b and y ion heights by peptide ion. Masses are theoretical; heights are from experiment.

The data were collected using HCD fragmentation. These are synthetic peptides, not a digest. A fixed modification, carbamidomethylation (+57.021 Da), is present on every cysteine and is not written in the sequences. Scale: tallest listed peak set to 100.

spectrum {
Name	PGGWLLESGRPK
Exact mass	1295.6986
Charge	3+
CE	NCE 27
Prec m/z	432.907
Peak m/z	INTENSITY [%]	Annotation
147.113	2	y1+
155.081	4	b2+
212.103	6	b3+
244.166	4	y2+
272.664	16	y5++
337.185	11	y6++
393.727	11	y7++
398.182	28	b4+
400.267	1	y3+
450.269	3	y8++
457.288	20	y4+
511.266	100	b5+
543.309	1	y9++
544.320	81	y5+
571.819	4	y10++
575.804	1	b11++
600.330	21	y11++
624.350	23	b6+
673.363	80	y6+
753.393	4	b7+
786.447	13	y7+
899.531	1	y8+
}

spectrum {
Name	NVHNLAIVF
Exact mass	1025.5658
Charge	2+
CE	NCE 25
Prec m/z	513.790
Peak m/z	INTENSITY [%]	Annotation
166.086	42	y1+
265.155	30	y2+
325.174	4	b6++
351.178	3	b3+
381.716	6	b7++
431.251	4	b8++
465.220	2	b4+
578.305	8	b5+
649.342	42	b6+
762.426	100	b7+
861.494	30	b8+
}

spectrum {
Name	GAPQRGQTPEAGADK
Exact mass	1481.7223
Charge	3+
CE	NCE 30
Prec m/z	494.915
Peak m/z	INTENSITY [%]	Annotation
129.066	13	b2+
147.113	6	y1+
226.119	4	b3+
262.140	5	y2+
284.154	7	b6++
295.643	1	y6++
333.177	2	y3+
344.169	23	y7++
348.183	1	b7++
354.177	1	b4+
390.198	8	y4+
394.693	2	y8++
398.707	2	b8++
461.235	15	y5+
511.754	2	b10++
547.273	1	b11++
565.283	4	y11++
567.300	7	b6+
590.278	6	y6+
629.313	15	y12++
677.839	100	y13++
687.331	35	y7+
695.358	2	b7+
788.378	3	y8+
796.406	4	b8+
973.458	1	y10+
1022.501	1	b10+
1093.538	2	b11+
}

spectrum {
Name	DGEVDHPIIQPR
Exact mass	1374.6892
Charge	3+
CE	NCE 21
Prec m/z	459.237
Peak m/z	INTENSITY [%]	Annotation
136.589	1	y2++
173.056	16	b2+
175.119	1	y1+
200.619	1	y3++
257.161	1	y4++
272.172	5	y2+
302.098	18	b3+
327.130	1	b6++
362.229	9	y6++
400.230	6	y3+
401.167	2	b4+
430.759	11	y7++
432.198	1	b8++
488.272	45	y8++
513.314	5	y4+
516.194	1	b5+
537.806	100	y9++
552.770	1	b10++
602.328	38	y10++
626.398	1	y5+
630.838	13	y11++
653.253	1	b6+
723.451	14	y6+
750.305	1	b7+
860.510	1	y7+
863.389	1	b8+
976.473	1	b9+
}

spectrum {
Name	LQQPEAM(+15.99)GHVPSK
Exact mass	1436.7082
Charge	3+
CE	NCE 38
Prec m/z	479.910
Peak m/z	INTENSITY [%]	Annotation
147.113	52	y1+
234.145	30	y2+
242.150	40	b2+
284.166	8	y5++
331.198	100	y3+
370.208	10	b3+
430.266	12	y4+
534.761	21	y10++
624.346	17	y6+
842.419	10	y8+
}

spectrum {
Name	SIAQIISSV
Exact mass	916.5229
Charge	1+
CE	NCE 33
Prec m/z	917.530
Peak m/z	INTENSITY [%]	Annotation
201.123	90	b2+
272.160	83	b3+
400.219	100	b4+
513.303	38	b5+
}

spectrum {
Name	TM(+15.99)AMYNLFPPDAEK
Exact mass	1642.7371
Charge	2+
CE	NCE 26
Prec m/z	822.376
Peak m/z	INTENSITY [%]	Annotation
147.113	2	y1+
249.090	14	b2+
276.155	1	y2+
320.127	21	b3+
347.193	2	y3+
451.168	9	b4+
462.219	1	y4+
559.272	6	y5+
614.231	4	b5+
656.325	100	y6+
728.274	3	b6+
771.852	1	y13++
803.393	29	y7+
841.358	8	b7+
916.477	8	y8+
988.427	7	b8+
1030.520	16	y9+
1193.584	17	y10+
1324.624	7	y11+
1395.661	13	y12+
}